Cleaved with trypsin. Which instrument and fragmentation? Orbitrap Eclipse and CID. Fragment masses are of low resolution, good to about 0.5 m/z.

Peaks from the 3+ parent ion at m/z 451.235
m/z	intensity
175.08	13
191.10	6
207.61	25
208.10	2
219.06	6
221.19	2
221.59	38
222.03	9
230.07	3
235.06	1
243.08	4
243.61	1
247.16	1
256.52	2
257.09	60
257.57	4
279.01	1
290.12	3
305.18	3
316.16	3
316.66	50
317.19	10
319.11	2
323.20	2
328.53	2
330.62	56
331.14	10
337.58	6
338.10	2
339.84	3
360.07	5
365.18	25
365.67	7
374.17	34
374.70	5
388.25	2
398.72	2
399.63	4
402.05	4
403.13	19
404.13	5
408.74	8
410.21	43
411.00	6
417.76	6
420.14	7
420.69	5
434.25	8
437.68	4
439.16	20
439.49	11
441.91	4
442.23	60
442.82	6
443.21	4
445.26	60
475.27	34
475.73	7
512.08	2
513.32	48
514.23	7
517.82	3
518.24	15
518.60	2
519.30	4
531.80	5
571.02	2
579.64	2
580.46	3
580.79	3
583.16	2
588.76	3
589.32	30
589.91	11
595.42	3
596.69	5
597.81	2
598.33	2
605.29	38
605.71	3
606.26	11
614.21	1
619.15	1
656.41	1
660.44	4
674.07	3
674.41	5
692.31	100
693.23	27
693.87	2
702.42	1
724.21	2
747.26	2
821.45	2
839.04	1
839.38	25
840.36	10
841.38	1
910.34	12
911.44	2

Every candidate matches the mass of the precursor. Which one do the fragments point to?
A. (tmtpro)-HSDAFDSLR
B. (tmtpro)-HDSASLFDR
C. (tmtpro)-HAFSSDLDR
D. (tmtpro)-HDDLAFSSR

Select C ((tmtpro)-HAFSSDLDR).

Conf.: 0.99
Peak labels:
m/z 175.08: y(1)+
m/z 221.59: b(1)++
m/z 257.09: b(2)++
m/z 290.12: y(2)+
m/z 330.62: b(3)++
m/z 365.18: b(4)-H2O++
m/z 374.17: b(4)++
m/z 403.13: y(3)+
m/z 404.13: y(3)+ isotope
m/z 408.74: b(5)-H2O++
m/z 417.76: b(5)++
m/z 420.14: y(7)++
m/z 442.23: b(1)+
m/z 445.26: p-H2O+++
m/z 475.27: b(6)++
m/z 513.32: b(2)+
m/z 514.23: b(2)+ isotope
m/z 518.24: y(4)+
m/z 531.80: b(7)++
m/z 589.32: b(8)++
m/z 605.29: y(5)+
m/z 660.44: b(3)+
m/z 692.31: y(6)+
m/z 693.23: y(6)+ isotope
m/z 839.38: y(7)+
m/z 840.36: y(7)+ isotope
m/z 910.34: y(8)+
m/z 911.44: y(8)+ isotope